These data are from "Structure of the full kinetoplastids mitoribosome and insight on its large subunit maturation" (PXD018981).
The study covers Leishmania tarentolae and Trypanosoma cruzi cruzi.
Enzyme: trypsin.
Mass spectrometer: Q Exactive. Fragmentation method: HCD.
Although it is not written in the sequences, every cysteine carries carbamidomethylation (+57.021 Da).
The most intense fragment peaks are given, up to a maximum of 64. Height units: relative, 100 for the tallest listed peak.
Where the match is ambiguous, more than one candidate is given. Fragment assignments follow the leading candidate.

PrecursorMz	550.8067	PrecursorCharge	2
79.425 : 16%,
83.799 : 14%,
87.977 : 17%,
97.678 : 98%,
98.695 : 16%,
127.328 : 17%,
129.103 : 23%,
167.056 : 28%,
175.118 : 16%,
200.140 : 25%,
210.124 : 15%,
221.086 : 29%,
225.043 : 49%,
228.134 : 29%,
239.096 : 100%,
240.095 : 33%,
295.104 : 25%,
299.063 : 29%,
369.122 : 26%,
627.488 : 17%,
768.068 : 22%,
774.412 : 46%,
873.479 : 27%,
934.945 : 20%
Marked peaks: 175.118 -> y1 +R; 774.412 -> y7; 873.479 -> y8 +V; 228.134 -> b2 +QV; 210.124 -> b2-H2O; 200.140 -> a2
Interpretation: QVVGKDVAER [0.90]
Mods: none
Chemical formula: C46H81N15O16
Mass error: +0.3 ppm
Bonds covered: 3 of 9
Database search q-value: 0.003
Protein's organism: Leishmania tarentolae